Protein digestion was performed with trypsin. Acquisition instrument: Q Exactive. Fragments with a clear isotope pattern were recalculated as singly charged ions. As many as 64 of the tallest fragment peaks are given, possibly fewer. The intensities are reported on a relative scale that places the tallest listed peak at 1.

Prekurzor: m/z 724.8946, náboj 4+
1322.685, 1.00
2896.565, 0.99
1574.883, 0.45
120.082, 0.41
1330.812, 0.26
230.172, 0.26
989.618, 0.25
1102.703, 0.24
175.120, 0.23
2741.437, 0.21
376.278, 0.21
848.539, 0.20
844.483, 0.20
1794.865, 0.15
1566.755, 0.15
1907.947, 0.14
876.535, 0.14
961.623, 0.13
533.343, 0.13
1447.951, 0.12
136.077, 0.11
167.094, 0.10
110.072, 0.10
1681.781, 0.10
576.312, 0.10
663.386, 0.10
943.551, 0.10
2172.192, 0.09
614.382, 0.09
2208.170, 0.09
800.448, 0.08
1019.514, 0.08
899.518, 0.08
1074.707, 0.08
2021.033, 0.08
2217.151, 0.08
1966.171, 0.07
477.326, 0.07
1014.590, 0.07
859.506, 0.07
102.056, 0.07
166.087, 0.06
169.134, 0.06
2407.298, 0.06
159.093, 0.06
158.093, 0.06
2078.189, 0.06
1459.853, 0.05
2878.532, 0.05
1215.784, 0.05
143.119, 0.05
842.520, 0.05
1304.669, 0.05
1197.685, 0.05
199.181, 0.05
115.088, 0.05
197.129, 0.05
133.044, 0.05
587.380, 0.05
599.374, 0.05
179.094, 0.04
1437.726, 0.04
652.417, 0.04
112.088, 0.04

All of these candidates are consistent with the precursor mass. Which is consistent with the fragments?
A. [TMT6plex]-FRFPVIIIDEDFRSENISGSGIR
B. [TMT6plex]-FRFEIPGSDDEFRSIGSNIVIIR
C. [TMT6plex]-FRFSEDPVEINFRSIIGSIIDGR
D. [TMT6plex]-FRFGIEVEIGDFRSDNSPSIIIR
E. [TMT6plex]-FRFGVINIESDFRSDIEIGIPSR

[TMT6plex]-FRFPVIIIDEDFRSENISGSGIR (A). Matched b and y ions stand at 19 for A, 4 for B, 4 for C, 4 for D and 3 for E.

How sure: almost certain, 99%
Ions assigned: 102.06 [imm(E)] | 112.09 [imm(R-NH3)] | 120.08 [imm(F)] | 158.09 [y1-NH3] | 169.13 [int. PV-CO] | 175.12 [y1] | 197.13 [int. PV] | 230.17 [intact tag] | 533.34 [b2] | 576.31 [y6] | 652.42 [a3] | 663.39 [b3-NH3] | 848.54 [a5] | 859.51 [b5-NH3] | 876.54 [b5] | 961.62 [a6] | 989.62 [b6] | 1019.51 [y10] | 1074.71 [a7] | 1102.70 [b7] | 1215.78 [b8] | 1304.67 [y12-H2O] | 1322.69 [y12] | 1330.81 [b9] | 1459.85 [b10] | 1566.76 [y14] | 1574.88 [b11] | 1681.78 [y15] | 1794.87 [y16] | 1907.95 [y17] | 2021.03 [y18] | 2208.17 [b16] | 2217.15 [y20] | 2896.57 [prec]